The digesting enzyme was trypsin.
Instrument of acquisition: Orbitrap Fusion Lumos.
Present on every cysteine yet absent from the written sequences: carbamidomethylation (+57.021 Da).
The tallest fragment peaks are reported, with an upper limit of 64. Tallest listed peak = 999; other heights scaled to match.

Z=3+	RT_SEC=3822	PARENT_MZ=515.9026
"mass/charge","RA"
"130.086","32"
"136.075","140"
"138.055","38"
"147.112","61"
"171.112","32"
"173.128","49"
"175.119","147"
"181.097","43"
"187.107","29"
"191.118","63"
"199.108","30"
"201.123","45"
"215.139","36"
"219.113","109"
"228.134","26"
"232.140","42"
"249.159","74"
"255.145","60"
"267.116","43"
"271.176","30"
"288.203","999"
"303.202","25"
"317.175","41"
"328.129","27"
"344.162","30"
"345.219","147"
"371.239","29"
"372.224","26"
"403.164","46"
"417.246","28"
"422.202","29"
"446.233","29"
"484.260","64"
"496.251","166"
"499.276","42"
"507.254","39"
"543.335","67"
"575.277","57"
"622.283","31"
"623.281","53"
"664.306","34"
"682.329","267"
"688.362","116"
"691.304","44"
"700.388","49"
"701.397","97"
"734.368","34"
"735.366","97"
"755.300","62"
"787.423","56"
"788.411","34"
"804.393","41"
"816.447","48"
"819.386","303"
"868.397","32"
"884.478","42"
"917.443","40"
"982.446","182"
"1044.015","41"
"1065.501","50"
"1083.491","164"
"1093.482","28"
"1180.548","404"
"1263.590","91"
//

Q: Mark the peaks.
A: 175.119 is y1 +R, 496.251 is y4 +GYT, 682.329 is y5 +W, 819.386 is y6 +H, 982.446 is y7 +Y, 1083.491 is y8 +T, 1180.548 is y9 +P, 219.113 is b2 +FA, 422.202 is y3-17, 1065.501 is y8-18, 1263.590 is y10-64, 691.304 is y11-17^2+, 191.118 is a2, 136.075 is imm. Y

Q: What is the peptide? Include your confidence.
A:
* FAM[Oxidation]PTYHWGYTR | 99%

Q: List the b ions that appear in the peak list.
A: b2.

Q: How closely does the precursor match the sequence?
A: Using the theoretical m/z of 515.9030, one obtains an error of -0.7 ppm.

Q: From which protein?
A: Uncharacterized protein (g.16032, A0A1B6H2X9, Cuerna arida), residues 48 to 59.

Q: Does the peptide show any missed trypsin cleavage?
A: No site was missed.